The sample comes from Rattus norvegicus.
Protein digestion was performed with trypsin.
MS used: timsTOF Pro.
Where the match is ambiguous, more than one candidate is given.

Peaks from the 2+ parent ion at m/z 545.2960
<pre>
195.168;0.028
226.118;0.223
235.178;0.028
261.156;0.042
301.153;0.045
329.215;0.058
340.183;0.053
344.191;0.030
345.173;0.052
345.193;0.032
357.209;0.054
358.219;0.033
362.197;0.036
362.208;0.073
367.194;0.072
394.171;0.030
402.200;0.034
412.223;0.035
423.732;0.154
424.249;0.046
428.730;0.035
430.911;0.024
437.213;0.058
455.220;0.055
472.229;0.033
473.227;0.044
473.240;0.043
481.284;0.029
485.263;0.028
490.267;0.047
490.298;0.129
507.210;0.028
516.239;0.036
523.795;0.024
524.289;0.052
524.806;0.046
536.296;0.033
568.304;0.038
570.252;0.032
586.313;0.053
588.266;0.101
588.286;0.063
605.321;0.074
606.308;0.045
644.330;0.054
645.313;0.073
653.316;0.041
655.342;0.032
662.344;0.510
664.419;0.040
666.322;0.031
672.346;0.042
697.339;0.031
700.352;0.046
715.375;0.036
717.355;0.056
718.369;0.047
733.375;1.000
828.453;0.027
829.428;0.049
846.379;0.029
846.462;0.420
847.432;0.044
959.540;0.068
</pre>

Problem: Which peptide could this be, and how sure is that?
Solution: [Carbamyl]-SILAGDKTNK
Assignment confidence: high

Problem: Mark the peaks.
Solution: y2+ = 261.156, y3+ = 362.208, y4+ = 490.298, y5+ = 605.321, y6+ = 662.344, y7+ = 733.375, y7++ = 367.194, y8+ = 846.462, y8++ = 423.732, y9+ = 959.540, b3+ = 357.209, b5+ = 485.263, b8+ = 829.428, y3-H2O+ = 344.191, y3-NH3+ = 345.173, y5-NH3+ = 588.286, y6-H2O+ = 644.330, y6-NH3+ = 645.313, y7-H2O+ = 715.375, y8-H2O+ = 828.453, b2-H2O+ = 226.118, a3+ = 329.215, parent-H2O++ = 536.296

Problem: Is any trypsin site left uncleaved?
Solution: 1 (after K7).

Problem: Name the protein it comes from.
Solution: Serine/threonine-protein kinase PAK 1 (Pak1, P35465), residues 57 to 66.

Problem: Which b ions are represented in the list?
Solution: b3, b5 and b8.